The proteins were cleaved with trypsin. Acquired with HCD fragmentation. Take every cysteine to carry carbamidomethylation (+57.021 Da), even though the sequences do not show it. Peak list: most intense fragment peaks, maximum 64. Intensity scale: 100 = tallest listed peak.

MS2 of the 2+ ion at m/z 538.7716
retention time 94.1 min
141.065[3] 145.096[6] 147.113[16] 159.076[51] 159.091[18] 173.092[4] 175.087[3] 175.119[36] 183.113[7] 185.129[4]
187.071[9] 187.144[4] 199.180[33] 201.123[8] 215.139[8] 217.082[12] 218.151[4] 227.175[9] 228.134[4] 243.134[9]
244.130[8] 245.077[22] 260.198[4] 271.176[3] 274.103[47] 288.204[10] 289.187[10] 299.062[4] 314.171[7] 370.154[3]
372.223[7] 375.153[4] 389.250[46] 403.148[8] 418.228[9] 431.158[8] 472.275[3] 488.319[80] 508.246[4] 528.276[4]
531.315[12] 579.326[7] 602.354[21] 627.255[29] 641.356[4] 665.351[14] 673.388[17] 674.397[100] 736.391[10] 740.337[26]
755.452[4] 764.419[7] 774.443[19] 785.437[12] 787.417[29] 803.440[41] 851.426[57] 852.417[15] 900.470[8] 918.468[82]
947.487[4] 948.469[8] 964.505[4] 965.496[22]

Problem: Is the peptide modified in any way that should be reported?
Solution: No, there is none to report.

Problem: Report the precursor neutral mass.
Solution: Computed: 1075.529 Da. Method: (m/z − 1.00728) × 2.

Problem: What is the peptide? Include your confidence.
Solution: SADEWVTLR, secure

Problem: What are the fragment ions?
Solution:
175.119	y1
288.204	y2
389.250	y3
488.319	y4
674.397	y5
803.440	y6
918.468	y7
159.076	b2
274.103	b3
403.148	b4
271.176	y2-NH3
372.223	y3-NH3
785.437	y6-H2O
141.065	b2-H2O
375.153	a4
183.113	internal-VT-H2O
187.071	internal-AD
187.144	internal-TL-CO
201.123	internal-VT
215.139	internal-TL
217.082	internal-DE-CO
245.077	internal-DE
431.158	internal-DEW
159.091	W immonium

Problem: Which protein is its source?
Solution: Ferrous iron transporter B (B9G79_09750, A0A1Z3N8N9, Bdellovibrio bacteriovorus), residues 77 to 85.

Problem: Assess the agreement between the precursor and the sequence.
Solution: The calculated m/z equals 538.7722; accordingly, the error equals -1.1 ppm.

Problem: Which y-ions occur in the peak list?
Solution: y1, y2, y3, y4, y5, y6 and y7.